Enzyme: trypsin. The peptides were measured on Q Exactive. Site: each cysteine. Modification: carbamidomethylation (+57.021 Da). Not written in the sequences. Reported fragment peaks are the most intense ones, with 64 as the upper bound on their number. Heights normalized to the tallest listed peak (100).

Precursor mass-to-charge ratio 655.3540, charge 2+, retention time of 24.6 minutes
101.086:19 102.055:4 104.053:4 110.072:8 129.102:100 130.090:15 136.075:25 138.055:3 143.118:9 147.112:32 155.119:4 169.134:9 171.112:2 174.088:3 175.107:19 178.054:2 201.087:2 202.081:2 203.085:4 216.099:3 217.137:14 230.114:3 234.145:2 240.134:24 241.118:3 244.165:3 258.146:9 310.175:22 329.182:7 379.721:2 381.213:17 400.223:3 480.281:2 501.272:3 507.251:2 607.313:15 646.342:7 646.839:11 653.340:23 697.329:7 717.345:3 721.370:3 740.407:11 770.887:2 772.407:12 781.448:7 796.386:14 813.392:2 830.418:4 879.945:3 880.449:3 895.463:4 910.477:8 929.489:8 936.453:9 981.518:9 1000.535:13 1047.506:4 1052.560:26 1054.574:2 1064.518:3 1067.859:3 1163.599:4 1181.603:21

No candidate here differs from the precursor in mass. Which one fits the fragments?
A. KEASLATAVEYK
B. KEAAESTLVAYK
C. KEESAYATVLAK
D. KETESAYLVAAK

Option B: KEAAESTLVAYK. The matched b and y ions number 10 for A, 17 for B, 5 for C and 5 for D.

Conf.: 0.99
Peak annotations: 129.102 y1-H2O, 147.112 y1, 1052.560 y10, 136.075 imm(Y), 240.134 b2-H2O, 310.175 y2, 1181.603 y11, 381.213 y3, 1000.535 b10, 646.839 prec-NH3²⁺, 258.146 b2, 143.118 int(VA-CO), 981.518 y9, 910.477 y8, 929.489 b9, 329.182 b3, 646.342 prec-H2O²⁺, 781.448 y7, 102.055 imm(E), 1163.599 b11, 830.418 b8, 241.118 b2-NH3, 400.223 b4, 717.345 b7, 201.087 int(EA), 171.112 int(VA), 480.281 y4, 813.392 b8-NH3